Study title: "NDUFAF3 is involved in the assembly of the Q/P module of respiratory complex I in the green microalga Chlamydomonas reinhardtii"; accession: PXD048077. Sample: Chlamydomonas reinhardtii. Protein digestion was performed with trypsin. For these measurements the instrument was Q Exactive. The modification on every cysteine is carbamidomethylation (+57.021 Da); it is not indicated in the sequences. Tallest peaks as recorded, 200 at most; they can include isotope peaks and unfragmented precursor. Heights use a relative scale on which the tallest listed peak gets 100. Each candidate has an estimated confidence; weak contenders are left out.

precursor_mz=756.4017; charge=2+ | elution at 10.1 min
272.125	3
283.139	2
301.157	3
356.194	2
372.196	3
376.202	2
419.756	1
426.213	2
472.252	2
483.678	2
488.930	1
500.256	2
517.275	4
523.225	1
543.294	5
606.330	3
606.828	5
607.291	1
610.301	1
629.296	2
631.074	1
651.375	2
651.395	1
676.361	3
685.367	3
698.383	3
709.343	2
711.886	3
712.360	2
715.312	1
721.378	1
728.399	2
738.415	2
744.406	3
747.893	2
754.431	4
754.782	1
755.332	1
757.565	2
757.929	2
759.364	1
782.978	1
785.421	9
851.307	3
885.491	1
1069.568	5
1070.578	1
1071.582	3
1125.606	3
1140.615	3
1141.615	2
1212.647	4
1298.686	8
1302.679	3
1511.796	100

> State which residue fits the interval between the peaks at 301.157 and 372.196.
The separation is 71.039, consistent with alanine (A) at residue mass 71.037.

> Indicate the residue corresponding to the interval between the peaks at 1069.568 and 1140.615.
The gap comes to 71.047. The residue that fits is alanine (A), residue mass 71.037.

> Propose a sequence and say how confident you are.
* AAASAAGQVGGKRPEAA (confident)

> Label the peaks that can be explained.
* 1511.796 = precursor
* 785.421 = y8
* 1298.686 = y14
* 543.294 = y5
* 1069.568 = y11
* 1140.615 = y12
* 1125.606 = b13
* 711.886 = b16²⁺
* 372.196 = b5
* 606.330 = y13²⁺
* 676.361 = b15²⁺
* 272.125 = y3-H2O
* 301.157 = b4
* 685.367 = y15²⁺
* 712.360 = y16-NH3²⁺
* 472.252 = a7
* 728.399 = y7
* 747.893 = precursor-NH3²⁺
* 356.194 = internal AGQV
* 1141.615 = y12 isotope
* 283.139 = b4-H2O
* 500.256 = b7
* 1070.578 = y11 isotope
* 610.301 = b8-H2O

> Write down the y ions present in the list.
y5, y7, y8, y11, y12, y13, y14 and y15.

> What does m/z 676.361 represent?
m/z 676.361 is due to b15²⁺, that is, the first 15 residues (AAASAAGQVGGKRPE), charge 2+.